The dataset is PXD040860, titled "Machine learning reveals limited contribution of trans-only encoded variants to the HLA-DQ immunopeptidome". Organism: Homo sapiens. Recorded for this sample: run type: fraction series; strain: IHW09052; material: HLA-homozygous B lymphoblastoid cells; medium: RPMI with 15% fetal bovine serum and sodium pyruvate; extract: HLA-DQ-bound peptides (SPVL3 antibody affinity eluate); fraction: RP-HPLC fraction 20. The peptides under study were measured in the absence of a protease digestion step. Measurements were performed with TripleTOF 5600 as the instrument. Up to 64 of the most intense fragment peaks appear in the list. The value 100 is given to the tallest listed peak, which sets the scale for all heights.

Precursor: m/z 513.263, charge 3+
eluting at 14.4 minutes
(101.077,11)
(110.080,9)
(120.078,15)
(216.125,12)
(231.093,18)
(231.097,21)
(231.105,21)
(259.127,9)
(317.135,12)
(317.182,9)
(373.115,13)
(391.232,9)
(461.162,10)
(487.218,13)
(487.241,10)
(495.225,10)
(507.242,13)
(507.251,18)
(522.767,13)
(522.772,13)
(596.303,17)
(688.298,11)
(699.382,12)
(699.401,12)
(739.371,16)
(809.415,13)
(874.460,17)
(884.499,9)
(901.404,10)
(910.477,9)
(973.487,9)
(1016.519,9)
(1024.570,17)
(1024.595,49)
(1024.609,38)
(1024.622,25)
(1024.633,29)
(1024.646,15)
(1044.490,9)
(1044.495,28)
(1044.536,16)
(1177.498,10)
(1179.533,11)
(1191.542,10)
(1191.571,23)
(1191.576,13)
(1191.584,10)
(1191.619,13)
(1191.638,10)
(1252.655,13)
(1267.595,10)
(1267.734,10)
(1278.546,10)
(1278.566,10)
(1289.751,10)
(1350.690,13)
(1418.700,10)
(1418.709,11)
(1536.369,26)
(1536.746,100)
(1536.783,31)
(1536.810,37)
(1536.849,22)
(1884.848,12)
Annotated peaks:
ion	m/z
b7	739.371
b9 +YA	973.487
b9^2+	487.241
b10 +A	1044.495
b10^2+	522.767
b11 +F	1191.576
b11^2+	596.303
b13 +VQ	1418.709
y2-17	231.097
a10	1016.519
parent-18^3+	507.251
imm(F)	120.078
Rank 1: KADHVSTYAAFVQT (90%)
Intensity explained: 17%; Backbone bonds with an ion: 5 of 13; Protein's organism: Homo sapiens; Measured neutral mass: 1536.767 Da; Residues whose order the peaks leave open: K1-T7, Y8-A9, V12-Q13